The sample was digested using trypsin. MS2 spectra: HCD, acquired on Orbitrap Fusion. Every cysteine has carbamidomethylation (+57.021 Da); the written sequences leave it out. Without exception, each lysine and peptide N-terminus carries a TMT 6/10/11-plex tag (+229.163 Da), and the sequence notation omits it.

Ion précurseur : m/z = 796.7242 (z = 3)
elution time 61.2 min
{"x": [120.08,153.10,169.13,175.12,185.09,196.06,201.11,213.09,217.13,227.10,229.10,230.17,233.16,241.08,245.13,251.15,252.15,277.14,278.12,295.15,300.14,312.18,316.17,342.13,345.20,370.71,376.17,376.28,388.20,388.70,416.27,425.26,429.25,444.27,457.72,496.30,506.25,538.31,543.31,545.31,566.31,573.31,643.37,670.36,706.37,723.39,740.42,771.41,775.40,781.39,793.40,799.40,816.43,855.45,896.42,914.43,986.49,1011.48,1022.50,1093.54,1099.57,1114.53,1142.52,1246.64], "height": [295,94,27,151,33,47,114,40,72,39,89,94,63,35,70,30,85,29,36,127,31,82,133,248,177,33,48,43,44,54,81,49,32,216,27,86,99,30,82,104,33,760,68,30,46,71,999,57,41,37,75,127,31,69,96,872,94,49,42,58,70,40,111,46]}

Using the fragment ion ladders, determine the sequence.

Precursor record: m/z 796.7242 | charge 3+ | neutral mass 2387.151 Da.

Stepping through the y ions from the C-terminus, beginning from water plus a proton (19.018):
y1 175.12: +156.10 = R
y2 312.18: +137.06 = H
y3 425.26: +113.08 = L/I
y4 496.30: +71.04 = A
y5 643.37: +147.07 = F
y6 740.42: +97.05 = P
y7 855.45: +115.03 = D
y8 986.49: +131.04 = M
y9 1099.57: +113.08 = L/I
y10 1246.64: +147.07 = F
Subtracting the last y ion from MH+: 1141.52 = unidentified residues

The b series is read from the N-terminus and starts from a proton (1.007):
b1 345.20: +344.19 = D with the terminal +229.16
b2 444.27: +99.07 = V
b3 573.31: +129.04 = E
b4 670.36: +97.05 = P
b5 799.40: +129.04 = E
b6 914.43: +115.03 = D
b7 1011.48: +97.05 = P
b8 1142.52: +131.04 = M

It matches DVEPEDPMFLMDPFAIHR, which is 2387.149 Da by calculation. Note that the steps do not separate L from I.

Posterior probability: 99%
Ion assignments: 175.12 is y(1), 312.18 is y(2), 425.26 is y(3), 496.30 is y(4), 643.37 is y(5), 740.42 is y(6), 370.71 is y(6) 2+, 855.45 is y(7), 986.49 is y(8), 1099.57 is y(9), 1246.64 is y(10), 345.20 is b(1), 444.27 is b(2), 573.31 is b(3), 670.36 is b(4), 799.40 is b(5), 914.43 is b(6), 1011.48 is b(7), 1142.52 is b(8), 295.15 is y(2)-NH3, 723.39 is y(6)-NH3, 781.39 is b(5)-H2O, 896.42 is b(6)-H2O, 416.27 is a(2), 545.31 is a(3), 771.41 is a(5), 1114.53 is a(8), 185.09 is DP-CO internal, 201.11 is PM-CO internal, 213.09 is DP internal, 217.13 is PF-CO internal, 227.10 is EP internal, 229.10 is PM internal, 245.13 is PF internal, 251.15 is IH internal, 316.17 is PFA internal, 342.13 is PED internal, 376.17 is PMF internal, 429.25 is PFAI internal, 566.31 is PFAIH internal, 120.08 is immonium F, 230.17 is tag ion